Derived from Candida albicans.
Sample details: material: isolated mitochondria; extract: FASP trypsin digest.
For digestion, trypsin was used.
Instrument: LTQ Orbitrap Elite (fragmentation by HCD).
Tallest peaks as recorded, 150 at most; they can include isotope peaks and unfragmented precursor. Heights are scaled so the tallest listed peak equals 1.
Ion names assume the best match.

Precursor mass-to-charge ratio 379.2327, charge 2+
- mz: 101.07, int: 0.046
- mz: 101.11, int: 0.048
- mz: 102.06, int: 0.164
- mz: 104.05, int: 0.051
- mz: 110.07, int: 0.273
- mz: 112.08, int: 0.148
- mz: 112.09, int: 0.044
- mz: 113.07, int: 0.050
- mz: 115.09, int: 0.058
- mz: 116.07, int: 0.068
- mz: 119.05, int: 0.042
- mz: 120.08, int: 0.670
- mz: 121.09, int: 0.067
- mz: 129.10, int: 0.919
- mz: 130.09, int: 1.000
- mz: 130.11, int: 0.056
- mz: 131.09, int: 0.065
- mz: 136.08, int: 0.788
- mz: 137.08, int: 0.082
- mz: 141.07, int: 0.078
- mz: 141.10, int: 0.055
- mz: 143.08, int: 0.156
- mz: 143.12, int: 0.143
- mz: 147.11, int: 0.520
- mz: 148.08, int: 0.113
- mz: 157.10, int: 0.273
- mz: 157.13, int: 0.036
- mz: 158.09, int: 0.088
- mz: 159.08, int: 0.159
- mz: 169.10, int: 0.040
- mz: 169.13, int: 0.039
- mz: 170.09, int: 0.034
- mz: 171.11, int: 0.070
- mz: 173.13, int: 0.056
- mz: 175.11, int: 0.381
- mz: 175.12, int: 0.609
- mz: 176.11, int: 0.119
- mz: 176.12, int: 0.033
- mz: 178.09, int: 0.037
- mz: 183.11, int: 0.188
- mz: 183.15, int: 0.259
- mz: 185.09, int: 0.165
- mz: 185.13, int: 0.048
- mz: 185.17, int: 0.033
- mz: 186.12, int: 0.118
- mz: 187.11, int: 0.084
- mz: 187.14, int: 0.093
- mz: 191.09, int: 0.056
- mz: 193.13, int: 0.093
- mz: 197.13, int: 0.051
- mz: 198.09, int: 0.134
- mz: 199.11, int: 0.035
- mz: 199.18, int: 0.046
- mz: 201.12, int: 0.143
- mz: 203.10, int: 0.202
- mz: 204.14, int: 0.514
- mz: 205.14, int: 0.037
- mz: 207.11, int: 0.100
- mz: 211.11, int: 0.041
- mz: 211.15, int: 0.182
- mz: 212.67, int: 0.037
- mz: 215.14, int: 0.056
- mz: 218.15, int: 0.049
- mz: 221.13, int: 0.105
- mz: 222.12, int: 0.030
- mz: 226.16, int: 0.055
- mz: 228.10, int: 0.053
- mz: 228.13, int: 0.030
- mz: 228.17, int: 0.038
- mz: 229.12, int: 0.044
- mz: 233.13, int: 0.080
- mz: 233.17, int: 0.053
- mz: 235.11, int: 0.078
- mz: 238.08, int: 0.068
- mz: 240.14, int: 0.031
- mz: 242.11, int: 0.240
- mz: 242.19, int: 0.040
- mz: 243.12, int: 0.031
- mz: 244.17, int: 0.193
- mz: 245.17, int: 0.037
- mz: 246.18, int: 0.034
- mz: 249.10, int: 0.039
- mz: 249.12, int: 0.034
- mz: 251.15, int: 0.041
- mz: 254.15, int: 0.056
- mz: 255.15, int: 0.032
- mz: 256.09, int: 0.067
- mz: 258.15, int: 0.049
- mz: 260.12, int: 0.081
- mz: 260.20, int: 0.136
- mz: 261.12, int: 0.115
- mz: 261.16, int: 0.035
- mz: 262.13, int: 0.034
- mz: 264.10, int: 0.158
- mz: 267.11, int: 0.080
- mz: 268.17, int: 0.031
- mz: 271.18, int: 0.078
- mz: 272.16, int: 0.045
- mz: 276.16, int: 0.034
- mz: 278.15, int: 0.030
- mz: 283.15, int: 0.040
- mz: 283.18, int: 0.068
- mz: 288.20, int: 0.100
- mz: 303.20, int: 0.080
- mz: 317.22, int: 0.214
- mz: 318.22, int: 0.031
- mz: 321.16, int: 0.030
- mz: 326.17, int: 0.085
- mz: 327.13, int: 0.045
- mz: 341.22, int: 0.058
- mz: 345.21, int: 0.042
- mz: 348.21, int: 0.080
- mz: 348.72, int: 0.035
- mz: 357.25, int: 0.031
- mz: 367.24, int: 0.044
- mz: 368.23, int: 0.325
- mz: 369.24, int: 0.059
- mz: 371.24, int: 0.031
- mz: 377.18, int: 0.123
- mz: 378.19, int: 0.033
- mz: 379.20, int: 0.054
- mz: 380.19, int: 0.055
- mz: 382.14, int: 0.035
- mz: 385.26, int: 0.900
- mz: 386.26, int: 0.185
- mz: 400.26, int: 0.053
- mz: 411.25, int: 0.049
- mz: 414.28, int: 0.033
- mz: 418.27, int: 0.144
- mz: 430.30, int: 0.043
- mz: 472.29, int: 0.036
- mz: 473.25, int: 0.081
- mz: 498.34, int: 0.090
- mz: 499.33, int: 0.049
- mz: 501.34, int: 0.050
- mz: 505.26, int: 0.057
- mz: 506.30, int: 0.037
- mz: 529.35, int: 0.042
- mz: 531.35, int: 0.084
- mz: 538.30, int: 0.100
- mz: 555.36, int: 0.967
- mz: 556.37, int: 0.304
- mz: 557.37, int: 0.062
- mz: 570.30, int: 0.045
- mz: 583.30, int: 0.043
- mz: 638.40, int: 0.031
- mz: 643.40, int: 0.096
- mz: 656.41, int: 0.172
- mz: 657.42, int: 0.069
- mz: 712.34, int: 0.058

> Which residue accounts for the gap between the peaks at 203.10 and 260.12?
Between the peaks lies a gap of 57.02, matching glycine (G), for which the residue mass is 57.02.

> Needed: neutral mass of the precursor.
A neutral mass of 756.451 Da follows from (m/z − 1.00728) × 2.

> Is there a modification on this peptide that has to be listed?
No modification to report.

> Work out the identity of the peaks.
175.12 → y1
288.20 → y2
385.26 → y3
498.34 → y4
555.36 → y5
656.41 → y6
203.10 → b2
260.12 → b3
158.09 → y1-NH3
271.18 → y2-NH3
368.23 → y3-NH3
638.40 → y6-H2O
185.09 → b2-H2O
242.11 → b3-H2O
175.11 → a2
268.17 → int. GIP
112.09 → imm R-NH3
176.12 → y1 13C
243.12 → b3-H2O 13C
369.24 → y3-NH3 13C
386.26 → y3 13C
556.37 → y5 13C
557.37 → y5 13C2
657.42 → y6 13C

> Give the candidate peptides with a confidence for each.
1. TTGIPLR (99%)